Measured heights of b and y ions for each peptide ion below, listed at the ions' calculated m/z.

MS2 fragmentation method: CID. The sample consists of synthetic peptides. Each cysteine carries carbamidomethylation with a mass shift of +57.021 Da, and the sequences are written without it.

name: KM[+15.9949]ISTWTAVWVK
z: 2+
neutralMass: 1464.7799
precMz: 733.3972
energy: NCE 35
mz_values: [246.181, 276.138, 352.211, 382.194, 389.222, 432.261, 445.250, 468.236, 476.254, 495.774, 517.771, 531.329, 539.290, 577.301, 595.832, 602.366, 610.810, 660.344, 669.350, 703.414, 763.381, 864.428, 889.493, 935.466, 990.541, 1034.534, 1077.573, 1190.657, 1220.613, 1319.682, 1337.692]
intensity_values: [17, 7, 2, 1, 8, 50, 4, 2, 7, 5, 4, 19, 6, 15, 4, 43, 18, 18, 62, 57, 13, 7, 38, 21, 42, 59, 94, 100, 27, 33, 81]
ion: ["y2+", "b2+", "y6++", "b6++", "b3+", "y3+", "y7++", "b8++", "b4+", "y8++", "b9++", "y4+", "y9++", "b5+", "y10++", "y5+", "b10++", "b11++", "y11++", "y6+", "b6+", "b7+", "y7+", "b8+", "y8+", "b9+", "y9+", "y10+", "b10+", "b11+", "y11+"]

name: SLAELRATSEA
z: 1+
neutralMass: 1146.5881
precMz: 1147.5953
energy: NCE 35
mz_values: [401.203, 407.177, 478.214, 514.287, 634.315, 670.388, 741.425, 747.400, 842.473, 876.442, 929.505, 947.479, 1058.548, 1060.563]
intensity_values: [3, 1, 1, 2, 3, 20, 3, 100, 3, 7, 15, 9, 84, 3]
ion: ["b4+", "y4+", "y5+", "b5+", "y6+", "b6+", "b7+", "y7+", "b8+", "y8+", "b9+", "y9+", "b10+", "y10+"]

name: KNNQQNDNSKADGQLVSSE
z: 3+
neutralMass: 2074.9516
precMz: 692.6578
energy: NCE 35
mz_values: [235.092, 243.127, 243.145, 322.124, 357.188, 364.178, 421.193, 421.691, 485.247, 517.262, 522.229, 534.277, 613.305, 617.799, 621.795, 662.336, 675.313, 679.308, 707.819, 719.357, 727.348, 732.334, 771.848, 796.363, 828.390, 834.384, 842.375, 860.393, 877.924, 905.421, 917.414, 921.440, 956.418, 964.956, 974.436, 1033.516, 1043.450, 1120.548, 1171.545, 1234.591, 1357.609]
intensity_values: [3, 1, 1, 11, 1, 1, 3, 1, 1, 1, 1, 3, 1, 1, 2, 1, 3, 3, 1, 1, 1, 1, 7, 1, 22, 1, 1, 1, 100, 1, 1, 26, 2, 17, 1, 1, 1, 1, 1, 1, 1]
ion: ["y2+", "b4++", "b2+", "y3+", "b3+", "b6++", "y4+", "b7++", "b4+", "y10++", "b9++", "y5+", "b5+", "y12++", "b11++", "y6+", "y13++", "b12++", "b13++", "y7+", "b6+", "y14++", "b14++", "y15++", "b15++", "y8+", "b7+", "y16++", "b16++", "y9+", "y17++", "b17++", "b8+", "b18++", "y18++", "y10+", "b9+", "y11+", "b10+", "y12+", "b12+"]

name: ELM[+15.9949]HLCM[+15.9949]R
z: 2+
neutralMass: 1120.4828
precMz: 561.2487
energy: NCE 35
mz_values: [175.119, 243.134, 298.138, 322.154, 366.668, 390.169, 440.185, 482.185, 496.727, 527.228, 595.269, 640.312, 732.328, 800.343, 879.363, 947.378, 992.447]
intensity_values: [5, 3, 1, 8, 19, 12, 100, 85, 66, 17, 52, 39, 84, 7, 11, 6, 1]
ion: ["y1+", "b2+", "y4++", "y2+", "y5++", "b3+", "y6++", "y3+", "y7++", "b4+", "y4+", "b5+", "y5+", "b6+", "y6+", "b7+", "y7+"]

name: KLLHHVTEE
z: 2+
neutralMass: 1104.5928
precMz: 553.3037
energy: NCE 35
mz_values: [242.186, 246.668, 277.103, 364.732, 376.172, 378.151, 415.256, 479.777, 489.256, 614.278, 629.388, 728.457, 751.337, 829.504, 864.421, 958.547, 977.505]
intensity_values: [4, 2, 14, 7, 3, 25, 5, 100, 34, 29, 22, 71, 24, 29, 22, 5, 12]
ion: ["b2+", "b4++", "y2+", "b6++", "y6++", "y3+", "b7++", "b8++", "y8++", "y5+", "b5+", "b6+", "y6+", "b7+", "y7+", "b8+", "y8+"]

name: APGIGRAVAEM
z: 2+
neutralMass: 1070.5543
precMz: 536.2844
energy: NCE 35
mz_values: [150.058, 169.097, 226.119, 279.101, 312.185, 339.203, 350.138, 361.719, 367.187, 396.224, 397.238, 449.206, 452.239, 461.759, 500.766, 520.244, 552.325, 623.362, 676.345, 722.431, 733.366, 793.468, 846.450, 903.472, 922.510, 1000.524]
intensity_values: [1, 3, 5, 6, 4, 13, 10, 7, 1, 1, 7, 2, 12, 100, 88, 3, 4, 8, 4, 51, 50, 39, 4, 26, 26, 1]
ion: ["y1+", "b2+", "b3+", "y2+", "b7++", "b4+", "y3+", "b8++", "y7++", "b5+", "b9++", "y4+", "y9++", "b10++", "y10++", "y5+", "b6+", "b7+", "y6+", "b8+", "y7+", "b9+", "y8+", "y9+", "b10+", "y10+"]

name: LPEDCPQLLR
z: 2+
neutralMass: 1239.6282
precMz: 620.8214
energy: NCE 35
mz_values: [175.119, 211.144, 288.203, 313.703, 340.187, 393.718, 401.287, 451.232, 455.214, 515.753, 529.346, 564.279, 615.244, 626.398, 712.297, 786.429, 840.356, 901.456, 953.440, 1030.499, 1066.524, 1127.551]
intensity_values: [1, 2, 2, 1, 2, 1, 3, 1, 7, 2, 1, 100, 1, 15, 1, 13, 2, 11, 2, 12, 2, 2]
ion: ["y1+", "b2+", "y2+", "y5++", "b3+", "y6++", "y3+", "y7++", "b4+", "y8++", "y4+", "y9++", "b5+", "y5+", "b6+", "y6+", "b7+", "y7+", "b8+", "y8+", "b9+", "y9+"]